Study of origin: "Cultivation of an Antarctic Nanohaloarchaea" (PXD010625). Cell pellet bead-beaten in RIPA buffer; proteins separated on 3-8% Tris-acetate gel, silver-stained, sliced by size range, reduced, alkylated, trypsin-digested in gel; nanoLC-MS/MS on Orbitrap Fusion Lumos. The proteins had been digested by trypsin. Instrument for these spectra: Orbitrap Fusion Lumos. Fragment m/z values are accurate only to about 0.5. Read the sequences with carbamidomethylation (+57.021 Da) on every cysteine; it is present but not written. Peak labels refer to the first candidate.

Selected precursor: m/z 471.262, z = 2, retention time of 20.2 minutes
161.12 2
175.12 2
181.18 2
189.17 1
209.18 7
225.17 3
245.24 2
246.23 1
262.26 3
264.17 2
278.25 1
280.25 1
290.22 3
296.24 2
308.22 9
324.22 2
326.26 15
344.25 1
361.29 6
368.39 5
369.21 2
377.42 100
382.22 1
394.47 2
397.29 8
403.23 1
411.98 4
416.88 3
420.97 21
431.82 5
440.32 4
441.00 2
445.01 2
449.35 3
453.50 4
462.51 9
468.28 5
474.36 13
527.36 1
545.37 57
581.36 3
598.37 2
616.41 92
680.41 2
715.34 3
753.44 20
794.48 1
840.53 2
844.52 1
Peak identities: {"y1": 175.12, "y2": 262.26, "y3": 361.29, "y4": 474.36, "y5": 545.37, "y6": 616.41, "y7": 753.44, "y7++": 377.42, "y8": 840.53, "y8++": 420.97, "b3": 326.26, "b4": 397.29, "b5": 468.28, "b6": 581.36, "b7": 680.41, "y6-H2O": 598.37, "b3-H2O": 308.22, "a5": 440.32, "p-H2O++": 462.51}
Suggested sequence: TSHAAIVSR, probability 99%
PTMs: none
Theoretical neutral mass: 940.5090 Da
Share of listed intensity explained: 84%
Bonds covered: 8 of 8
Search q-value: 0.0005
Neutral mass: 940.509 Da
Stretches of unproven order: none